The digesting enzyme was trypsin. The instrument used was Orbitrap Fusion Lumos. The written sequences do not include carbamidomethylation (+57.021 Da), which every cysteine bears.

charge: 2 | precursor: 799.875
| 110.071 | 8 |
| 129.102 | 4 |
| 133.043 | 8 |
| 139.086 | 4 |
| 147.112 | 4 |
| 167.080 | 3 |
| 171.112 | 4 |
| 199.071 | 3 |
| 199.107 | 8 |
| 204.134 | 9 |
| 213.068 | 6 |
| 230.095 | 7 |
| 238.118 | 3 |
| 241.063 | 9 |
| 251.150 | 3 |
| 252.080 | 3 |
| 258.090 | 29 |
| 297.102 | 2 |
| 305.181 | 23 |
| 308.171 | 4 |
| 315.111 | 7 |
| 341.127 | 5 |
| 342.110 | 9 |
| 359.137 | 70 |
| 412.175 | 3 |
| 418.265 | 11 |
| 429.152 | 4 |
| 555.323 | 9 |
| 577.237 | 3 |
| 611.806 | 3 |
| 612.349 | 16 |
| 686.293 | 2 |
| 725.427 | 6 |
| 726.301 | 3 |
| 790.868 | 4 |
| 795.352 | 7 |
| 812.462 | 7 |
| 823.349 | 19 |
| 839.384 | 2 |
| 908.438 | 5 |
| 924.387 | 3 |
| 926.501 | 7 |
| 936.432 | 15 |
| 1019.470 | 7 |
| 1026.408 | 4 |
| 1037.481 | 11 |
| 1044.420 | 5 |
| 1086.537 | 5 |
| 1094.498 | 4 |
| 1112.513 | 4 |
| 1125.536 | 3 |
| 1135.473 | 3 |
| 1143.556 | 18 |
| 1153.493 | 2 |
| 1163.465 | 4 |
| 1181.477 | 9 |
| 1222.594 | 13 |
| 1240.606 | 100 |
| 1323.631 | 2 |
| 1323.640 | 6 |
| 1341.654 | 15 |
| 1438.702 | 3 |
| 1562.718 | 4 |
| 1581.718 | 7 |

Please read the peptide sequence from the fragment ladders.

The precursor is at m/z 799.875, its charge is 2+, and its neutral mass is 1597.735 Da.

Stepping through the y ions from the C-terminus, beginning from water plus a proton (19.018):
y1 147.112: +128.094 = K
y2 204.134: +57.022 = G
y3 305.181: +101.047 = T
y4 418.265: +113.084 = L/I
y5 555.323: +137.058 = H
y6 612.349: +57.026 = G
y7 725.427: +113.078 = L/I
y8 812.462: +87.035 = S
y9 926.501: +114.039 = N
y10 1086.537: +160.036 = C(+57.02)
y11 1143.556: +57.019 = G
y12 1240.606: +97.050 = P
y13 1341.654: +101.048 = T
y14 1438.702: +97.048 = P
The whole peptide (MH+) lies 160.04 above the last y ion, matching C(+57.02)

b ions: N-terminus first, starting mass one proton (1.007):
b2 258.090: +257.083 = maybe C(+57.02) + P, or E + Q; order not shown
b3 359.137: +101.047 = T
b ion 1044.420: +685.283 = an unresolved gap
b ion 1181.477: +137.057 = H

The assignment is CPTPGCNSLGHLTGK, and calculation gives its mass as 1597.734 Da. The ladders do not distinguish L from I.

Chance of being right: 0.99
Fragment assignments: imm H at 110.07, y1-H2O at 129.10, a1 at 133.04, y1 at 147.11, int. LG at 171.11, int. PT at 199.11, y2 at 204.13, a2 at 230.10, int. HL at 251.15, b2 at 258.09, y3 at 305.18, int. LGH at 308.17, int. PGC at 315.11, b3-H2O at 341.13, b3 at 359.14, y4 at 418.27, int. PGCN at 429.15, y5 at 555.32, y12-H2O 2+ at 611.81, y6 at 612.35, y7 at 725.43, precursor-H2O 2+ at 790.87, y8 at 812.46, y9 at 926.50, b10-H2O at 1026.41, b10 at 1044.42, y10 at 1086.54, y11-H2O at 1125.54, y11 at 1143.56, b11-H2O at 1163.47, b11 at 1181.48, y12-H2O at 1222.59, y12 at 1240.61, y13-H2O at 1323.64, y13 at 1341.65, y14 at 1438.70